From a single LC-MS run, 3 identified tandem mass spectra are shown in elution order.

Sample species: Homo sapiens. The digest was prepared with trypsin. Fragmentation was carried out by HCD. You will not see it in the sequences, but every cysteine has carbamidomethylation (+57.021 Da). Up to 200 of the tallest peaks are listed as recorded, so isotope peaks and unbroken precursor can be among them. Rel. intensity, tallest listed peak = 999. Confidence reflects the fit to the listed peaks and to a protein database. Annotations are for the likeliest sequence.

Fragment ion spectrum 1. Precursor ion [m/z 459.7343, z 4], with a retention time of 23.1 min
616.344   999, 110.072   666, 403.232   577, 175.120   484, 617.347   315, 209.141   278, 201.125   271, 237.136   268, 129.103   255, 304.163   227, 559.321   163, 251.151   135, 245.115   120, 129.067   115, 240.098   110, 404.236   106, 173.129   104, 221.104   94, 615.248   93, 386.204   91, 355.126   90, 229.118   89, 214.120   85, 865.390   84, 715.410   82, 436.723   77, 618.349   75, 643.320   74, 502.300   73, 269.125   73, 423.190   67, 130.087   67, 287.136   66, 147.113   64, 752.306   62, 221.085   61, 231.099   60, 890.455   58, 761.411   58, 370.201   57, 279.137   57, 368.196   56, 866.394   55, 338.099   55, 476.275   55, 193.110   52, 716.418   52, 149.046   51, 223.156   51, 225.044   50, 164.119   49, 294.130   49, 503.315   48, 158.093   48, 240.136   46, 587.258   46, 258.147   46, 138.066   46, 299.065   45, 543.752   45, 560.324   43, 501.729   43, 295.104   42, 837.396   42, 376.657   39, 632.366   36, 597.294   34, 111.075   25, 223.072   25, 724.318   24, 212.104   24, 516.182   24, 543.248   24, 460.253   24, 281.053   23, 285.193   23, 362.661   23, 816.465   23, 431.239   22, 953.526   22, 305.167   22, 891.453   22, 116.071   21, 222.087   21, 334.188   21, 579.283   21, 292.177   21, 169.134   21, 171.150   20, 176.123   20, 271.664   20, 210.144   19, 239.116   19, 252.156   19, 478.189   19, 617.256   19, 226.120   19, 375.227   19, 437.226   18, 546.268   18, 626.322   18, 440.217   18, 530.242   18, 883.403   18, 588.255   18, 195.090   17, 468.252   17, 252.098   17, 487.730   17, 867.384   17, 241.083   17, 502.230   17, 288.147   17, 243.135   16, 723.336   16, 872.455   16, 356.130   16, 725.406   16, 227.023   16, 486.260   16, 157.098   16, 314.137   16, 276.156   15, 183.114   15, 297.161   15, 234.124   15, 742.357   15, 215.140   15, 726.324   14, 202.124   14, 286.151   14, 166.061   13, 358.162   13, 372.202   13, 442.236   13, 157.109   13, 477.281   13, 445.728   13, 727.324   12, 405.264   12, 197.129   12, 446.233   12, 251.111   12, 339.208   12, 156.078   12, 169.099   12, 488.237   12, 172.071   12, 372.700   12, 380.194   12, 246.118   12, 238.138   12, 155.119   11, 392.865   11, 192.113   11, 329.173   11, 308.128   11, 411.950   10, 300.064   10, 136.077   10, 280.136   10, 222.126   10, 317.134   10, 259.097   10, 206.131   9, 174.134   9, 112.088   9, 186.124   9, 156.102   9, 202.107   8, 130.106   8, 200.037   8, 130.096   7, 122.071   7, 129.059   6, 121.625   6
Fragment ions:
175.120  y(1) +R
304.163  y(2) +E
403.232  y(3) +V
502.300  y(4) +V
559.321  y(5) +G
616.344  y(6) +G
715.410  y(7) +V
816.465  y(8) +T
953.526  y(9) +H
317.134  b(5)^2+
883.403  b(7) +HL
157.109  y(1)-H2O
158.093  y(1)-NH3
286.151  y(2)-H2O
287.136  y(2)-NH3
386.204  y(3)-NH3
478.189  b(4)-H2O
615.248  b(5)-H2O
308.128  b(5)-H2O^2+
752.306  b(6)-H2O
376.657  b(6)-H2O^2+
865.390  b(7)-H2O
501.729  b(8)-H2O^2+
251.151  a(2)
129.103  int(VG-CO)
157.098  int(VG)
173.129  int(TV-CO)
183.114  int(TV-H2O)
195.090  int(GH)
201.125  int(TV)
214.120  int(VGG)
221.104  int(HT-H2O)
229.118  int(VE)
239.116  int(HT)
240.136  int(TVG-H2O)
258.147  int(TVG)
110.072  imm. H
112.088  imm. R-NH3
111.075  imm. H iso1
130.106  int(VG-CO) iso1
174.134  int(TV-CO) iso1
176.123  y(1) iso1
252.156  a(2) iso1
305.167  y(2) iso1
404.236  y(3) iso1
502.230  b(8)-H2O^2+ iso1
560.324  y(5) iso1
617.347  y(6) iso1
618.349  y(6) iso2
716.418  y(7) iso1
866.394  b(7)-H2O iso1
Shortlist: {"[Acetyl]-HVCGHHLHTVGGVVER": "99%"}
Bond coverage: 10 of 15
Protein match: RELT-like protein 1 (RELL1, Q8IUW5)
Protein positions: 174-189
Precursor neutral mass: 1834.908 Da
Order not fixed by the main ion series: H1-H5, H6-L7

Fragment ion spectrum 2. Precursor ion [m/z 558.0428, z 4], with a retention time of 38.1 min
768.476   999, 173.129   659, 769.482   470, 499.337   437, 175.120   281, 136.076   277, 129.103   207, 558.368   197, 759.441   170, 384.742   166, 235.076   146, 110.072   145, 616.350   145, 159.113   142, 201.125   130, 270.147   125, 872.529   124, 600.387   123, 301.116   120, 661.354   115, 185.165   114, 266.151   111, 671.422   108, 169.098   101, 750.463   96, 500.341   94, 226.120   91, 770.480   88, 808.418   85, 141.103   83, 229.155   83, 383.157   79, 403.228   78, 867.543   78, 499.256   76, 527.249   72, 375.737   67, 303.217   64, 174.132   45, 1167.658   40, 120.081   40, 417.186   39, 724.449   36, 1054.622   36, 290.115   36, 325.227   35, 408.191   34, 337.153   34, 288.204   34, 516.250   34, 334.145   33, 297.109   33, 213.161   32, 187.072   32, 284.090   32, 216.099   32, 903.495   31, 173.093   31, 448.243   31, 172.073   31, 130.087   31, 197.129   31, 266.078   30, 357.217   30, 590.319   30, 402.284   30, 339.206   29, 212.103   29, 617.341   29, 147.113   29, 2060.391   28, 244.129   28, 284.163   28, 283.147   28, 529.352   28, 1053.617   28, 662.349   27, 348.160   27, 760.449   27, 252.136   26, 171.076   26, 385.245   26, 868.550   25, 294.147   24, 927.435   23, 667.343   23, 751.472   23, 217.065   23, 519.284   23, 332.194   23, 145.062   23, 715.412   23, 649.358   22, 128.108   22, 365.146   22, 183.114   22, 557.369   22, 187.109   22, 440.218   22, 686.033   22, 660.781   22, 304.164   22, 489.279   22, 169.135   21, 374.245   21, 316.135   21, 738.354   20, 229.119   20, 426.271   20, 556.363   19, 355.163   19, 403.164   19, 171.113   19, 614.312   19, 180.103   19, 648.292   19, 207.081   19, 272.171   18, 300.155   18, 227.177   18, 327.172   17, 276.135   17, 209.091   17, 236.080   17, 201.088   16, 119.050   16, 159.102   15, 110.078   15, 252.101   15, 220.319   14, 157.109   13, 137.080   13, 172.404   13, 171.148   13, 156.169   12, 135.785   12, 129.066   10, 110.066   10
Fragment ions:
175.120  y(1) +R
303.217  y(2) +K
402.284  y(3) +V
499.337  y(4) +P
600.387  y(5) +T
671.422  y(6) +A
768.476  y(7) +P
384.742  y(7)^2+
867.543  y(8) +V
1053.617  y(10) +GE
1167.658  y(11) +N
201.125  b(2) +SL
157.109  y(1)-H2O
750.463  y(7)-H2O
375.737  y(7)-H2O^2+
183.114  b(2)-H2O
173.129  a(2)
129.066  int(GA)
141.103  int(PA-CO)
145.062  int(SG)
159.113  int(SV-CO)
169.098  int(PA)
169.135  int(VP-CO)
172.073  int(NG)
173.093  int(AT)
187.072  int(GE)
187.109  int(SV)
197.129  int(VP)
201.088  int(AE)
216.099  int(SGA)
226.120  int(VSG-H2O)
229.119  int(EV)
244.129  int(VSG)
252.136  int(PAT-H2O)
270.147  int(PAT)
301.116  int(NGE)
325.227  int(PVK)
426.271  int(TPVK)
174.132  a(2) iso1
385.245  y(7)^2+ iso1
500.341  y(4) iso1
751.472  y(7)-H2O iso1
769.482  y(7) iso1
770.480  y(7) iso2
868.550  y(8) iso1
1054.622  y(10) iso1
Shortlist: {"SLMSVSGAETVNGEVPATPVKR": "90%"}
Bond coverage: 11 of 21
Protein match: RELT-like protein 1 (RELL1, Q8IUW5)
Protein positions: 244-265
Precursor neutral mass: 2228.142 Da
Order not fixed by the main ion series: S1-L2, M3-V11, G13-E14

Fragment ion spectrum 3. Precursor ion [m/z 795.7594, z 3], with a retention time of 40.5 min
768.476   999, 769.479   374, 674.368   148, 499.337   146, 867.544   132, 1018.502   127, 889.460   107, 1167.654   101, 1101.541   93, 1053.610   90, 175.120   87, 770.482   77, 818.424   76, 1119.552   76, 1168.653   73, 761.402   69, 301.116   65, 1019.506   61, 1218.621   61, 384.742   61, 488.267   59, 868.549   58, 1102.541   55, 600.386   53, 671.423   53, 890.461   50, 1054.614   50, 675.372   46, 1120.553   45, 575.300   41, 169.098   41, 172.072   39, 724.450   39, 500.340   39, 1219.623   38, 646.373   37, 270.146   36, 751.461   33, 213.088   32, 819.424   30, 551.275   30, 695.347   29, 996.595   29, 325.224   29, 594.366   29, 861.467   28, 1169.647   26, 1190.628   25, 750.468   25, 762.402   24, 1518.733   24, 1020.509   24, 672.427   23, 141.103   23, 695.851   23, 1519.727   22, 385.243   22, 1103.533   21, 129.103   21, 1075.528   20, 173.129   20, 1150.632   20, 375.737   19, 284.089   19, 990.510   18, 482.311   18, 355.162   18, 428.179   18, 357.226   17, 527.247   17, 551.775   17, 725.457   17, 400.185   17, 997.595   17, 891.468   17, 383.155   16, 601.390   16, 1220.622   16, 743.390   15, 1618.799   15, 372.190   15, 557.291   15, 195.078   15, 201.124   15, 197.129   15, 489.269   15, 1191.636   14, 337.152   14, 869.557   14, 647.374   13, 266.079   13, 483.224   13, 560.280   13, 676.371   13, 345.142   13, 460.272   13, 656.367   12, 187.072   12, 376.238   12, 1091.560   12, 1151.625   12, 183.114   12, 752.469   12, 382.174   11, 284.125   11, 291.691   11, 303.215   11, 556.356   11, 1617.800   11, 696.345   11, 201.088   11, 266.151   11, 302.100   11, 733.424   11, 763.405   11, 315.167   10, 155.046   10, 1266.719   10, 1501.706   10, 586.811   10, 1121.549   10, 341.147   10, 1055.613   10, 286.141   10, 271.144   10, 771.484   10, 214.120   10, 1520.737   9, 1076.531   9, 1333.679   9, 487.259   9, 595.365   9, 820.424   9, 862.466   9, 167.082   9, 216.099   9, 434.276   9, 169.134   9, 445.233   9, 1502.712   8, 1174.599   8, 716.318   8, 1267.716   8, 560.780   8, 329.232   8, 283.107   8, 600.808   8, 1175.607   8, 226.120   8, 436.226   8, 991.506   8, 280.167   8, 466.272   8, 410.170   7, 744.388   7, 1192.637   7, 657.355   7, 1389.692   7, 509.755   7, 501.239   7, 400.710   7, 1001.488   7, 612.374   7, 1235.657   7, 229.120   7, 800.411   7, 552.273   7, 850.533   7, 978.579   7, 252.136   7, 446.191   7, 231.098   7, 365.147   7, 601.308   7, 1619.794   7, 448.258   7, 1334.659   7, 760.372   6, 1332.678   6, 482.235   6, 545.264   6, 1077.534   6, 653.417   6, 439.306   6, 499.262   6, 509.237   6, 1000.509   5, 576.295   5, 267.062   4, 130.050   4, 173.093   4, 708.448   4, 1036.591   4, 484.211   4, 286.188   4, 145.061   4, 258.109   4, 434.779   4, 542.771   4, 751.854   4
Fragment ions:
175.120  y(1) +R
303.215  y(2) +K
499.337  y(4) +PV
600.386  y(5) +T
671.423  y(6) +A
768.476  y(7) +P
384.742  y(7)^2+
867.544  y(8) +V
434.276  y(8)^2+
996.595  y(9) +E
1053.610  y(10) +G
1167.654  y(11) +N
1266.719  y(12) +V
357.226  b(3) +RSL
488.267  b(4) +M
575.300  b(5) +S
674.368  b(6) +V
761.402  b(7) +S
818.424  b(8) +G
889.460  b(9) +A
445.233  b(9)^2+
1018.502  b(10) +E
509.755  b(10)^2+
1119.552  b(11) +T
560.280  b(11)^2+
1218.621  b(12) +V
1389.692  b(14) +NG
695.347  b(14)^2+
1518.733  b(15) +E
1617.800  b(16) +V
286.188  y(2)-NH3
482.311  y(4)-NH3
291.691  y(5)-H2O^2+
653.417  y(6)-H2O
750.468  y(7)-H2O
375.737  y(7)-H2O^2+
978.579  y(9)-H2O
1036.591  y(10)-NH3
1150.632  y(11)-NH3
557.291  b(5)-H2O
743.390  b(7)-H2O
800.411  b(8)-H2O
400.710  b(8)-H2O^2+
436.226  b(9)-H2O^2+
501.239  b(10)-NH3^2+
1101.541  b(11)-H2O
551.275  b(11)-H2O^2+
600.808  b(12)-H2O^2+
1501.706  b(15)-NH3
329.232  a(3)
460.272  a(4)
646.373  a(6)
861.467  a(9)
990.510  a(10)
1091.560  a(11)
1190.628  a(12)
141.103  int(PA-CO)
145.061  int(SG)
169.098  int(PA)
169.134  int(VP-CO)
172.072  int(NG)
173.093  int(AT)
173.129  int(SL-CO)
183.114  int(SL-H2O)
187.072  int(GE)
197.129  int(VP)
201.088  int(AE)
201.124  int(SL)
213.088  int(ET-H2O)
214.120  int(VN)
216.099  int(SGA)
229.120  int(EV)
231.098  int(ET)
252.136  int(PAT-H2O)
258.109  int(GAE)
270.146  int(PAT)
271.144  int(VNG)
283.107  int(NGE-H2O)
286.141  int(GEV)
301.116  int(NGE)
315.167  int(TVN)
325.224  int(PVK)
345.142  int(SGAE)
372.190  int(TVNG)
400.185  int(VNGE)
466.272  int(PATPV)
594.366  int(PATPVK)
376.238  y(7)-H2O^2+ iso1
385.243  y(7)^2+ iso1
434.779  y(8)^2+ iso1
489.269  b(4) iso1
500.340  y(4) iso1
551.775  b(11)-H2O^2+ iso1
552.273  b(11)-H2O^2+ iso2
560.780  b(11)^2+ iso1
595.365  int(PATPVK) iso1
601.308  b(12)-H2O^2+ iso1
601.390  y(5) iso1
647.374  a(6) iso1
672.427  y(6) iso1
675.372  b(6) iso1
676.371  b(6) iso2
695.851  b(14)^2+ iso1
744.388  b(7)-H2O iso1
762.402  b(7) iso1
763.405  b(7) iso2
769.479  y(7) iso1
770.482  y(7) iso2
771.484  y(7) iso3
819.424  b(8) iso1
820.424  b(8) iso2
862.466  a(9) iso1
868.549  y(8) iso1
869.557  y(8) iso2
890.461  b(9) iso1
891.468  b(9) iso2
991.506  a(10) iso1
997.595  y(9) iso1
1019.506  b(10) iso1
1020.509  b(10) iso2
1054.614  y(10) iso1
1055.613  y(10) iso2
1102.541  b(11)-H2O iso1
1120.553  b(11) iso1
1121.549  b(11) iso2
1151.625  y(11)-NH3 iso1
1168.653  y(11) iso1
1169.647  y(11) iso2
1191.636  a(12) iso1
1192.637  a(12) iso2
1219.623  b(12) iso1
1220.622  b(12) iso2
1267.716  y(12) iso1
1502.712  b(15)-NH3 iso1
1519.727  b(15) iso1
1520.737  b(15) iso2
1618.799  b(16) iso1
1619.794  b(16) iso2
Shortlist: {"RSLMSVSGAETVNGEVPATPVKR": "99%"}
Bond coverage: 19 of 22
Protein match: RELT-like protein 1 (RELL1, Q8IUW5)
Protein positions: 243-265
Precursor neutral mass: 2384.256 Da
Order not fixed by the main ion series: R1-L3, P20-V21